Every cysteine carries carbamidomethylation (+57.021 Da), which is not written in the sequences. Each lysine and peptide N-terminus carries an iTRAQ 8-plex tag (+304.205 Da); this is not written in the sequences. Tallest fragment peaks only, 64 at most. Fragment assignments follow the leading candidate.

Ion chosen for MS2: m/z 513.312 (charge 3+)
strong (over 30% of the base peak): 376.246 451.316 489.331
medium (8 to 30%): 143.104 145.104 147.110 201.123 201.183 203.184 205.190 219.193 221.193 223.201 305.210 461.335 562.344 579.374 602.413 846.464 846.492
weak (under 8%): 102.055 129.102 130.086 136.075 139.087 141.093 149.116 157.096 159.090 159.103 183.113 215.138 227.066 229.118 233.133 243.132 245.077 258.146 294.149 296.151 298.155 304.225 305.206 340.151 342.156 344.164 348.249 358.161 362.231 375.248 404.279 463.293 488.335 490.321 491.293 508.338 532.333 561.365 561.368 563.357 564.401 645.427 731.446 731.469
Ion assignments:
ion	m/z
Imm-E	102.055
int(DL-28)	201.123
int(LE-28)	215.138
int(ED-18)	227.066
int(DL)	229.118
int(LE)	243.132
int(ED)	245.077
cleaved tag	305.210
int(LED-18)	340.151
a1	348.249
int(LED)	358.161
b1	376.246
y1	451.316
a2	461.335
b2	489.331
y2-18	561.365
y2-17	562.344
y2	579.374
b3	602.413
b4	731.446
b5	846.492
Suggested sequence: AILEDLQK - high, 90%
Molecular formula: C55[13C]14H120N16[15N]2O20
Monoisotopic mass: 1536.9337 Da
Share of listed intensity explained: 58%
Bond coverage: 7 of 7
Source protein: Long-chain-fatty-acid--CoA ligase (ACSL5, A0ABI7W132)
Location: 671-678
Organism: Felis catus

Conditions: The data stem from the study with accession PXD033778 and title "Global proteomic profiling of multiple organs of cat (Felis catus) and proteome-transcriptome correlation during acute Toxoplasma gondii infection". The sample under study is from Felis catus. Sample conditions: time: 7 days post-infection. Proteolytic enzyme: trypsin. Mass spectrometer used: TripleTOF 5600.